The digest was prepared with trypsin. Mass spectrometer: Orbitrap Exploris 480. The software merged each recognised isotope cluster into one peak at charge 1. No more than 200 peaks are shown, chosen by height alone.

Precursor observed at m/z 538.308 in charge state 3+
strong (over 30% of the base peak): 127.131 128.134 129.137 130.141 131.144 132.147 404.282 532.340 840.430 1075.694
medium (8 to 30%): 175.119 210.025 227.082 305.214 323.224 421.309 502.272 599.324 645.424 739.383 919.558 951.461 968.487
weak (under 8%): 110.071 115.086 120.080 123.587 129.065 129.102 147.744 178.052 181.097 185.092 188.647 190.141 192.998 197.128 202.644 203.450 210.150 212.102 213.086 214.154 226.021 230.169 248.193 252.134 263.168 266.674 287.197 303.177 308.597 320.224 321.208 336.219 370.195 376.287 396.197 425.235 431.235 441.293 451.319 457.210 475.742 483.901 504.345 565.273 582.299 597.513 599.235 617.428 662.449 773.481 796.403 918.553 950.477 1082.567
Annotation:
m/z 175.119: y(1)
m/z 303.177: y(2)
m/z 431.235: y(3)
m/z 502.272: y(4)
m/z 599.324: y(5)
m/z 739.383: y(7)
m/z 370.195: y(7)^2
m/z 840.430: y(8)
m/z 968.487: y(9)
m/z 404.282: b(1)
m/z 532.340: b(2)
m/z 645.424: b(3)
m/z 773.481: b(4)
m/z 582.299: y(5)-17
m/z 950.477: y(9)-18
m/z 951.461: y(9)-17
m/z 475.742: y(9)-18^2
m/z 376.287: a(1)
m/z 504.345: a(2)
m/z 617.428: a(3)
m/z 181.097: internal T(-18.01)P
m/z 252.134: internal T(-18.01)PA
m/z 305.214: cleaved tag
m/z 127.131: tag reporter
m/z 128.134: tag reporter
m/z 129.137: tag reporter
m/z 130.141: tag reporter
m/z 131.144: tag reporter
m/z 132.147: tag reporter
Match: (+304.21)-VQIQTGT(-18.01)PAQQR
Est. probability: 85%
Could also be: another sequence or form (15%)
Modifications: a TMTpro tag on the N-terminus and dehydration on T7
Molecular formula: C63[13C]7H118N20[15N]2O21
Bonds covered: 10 of 11
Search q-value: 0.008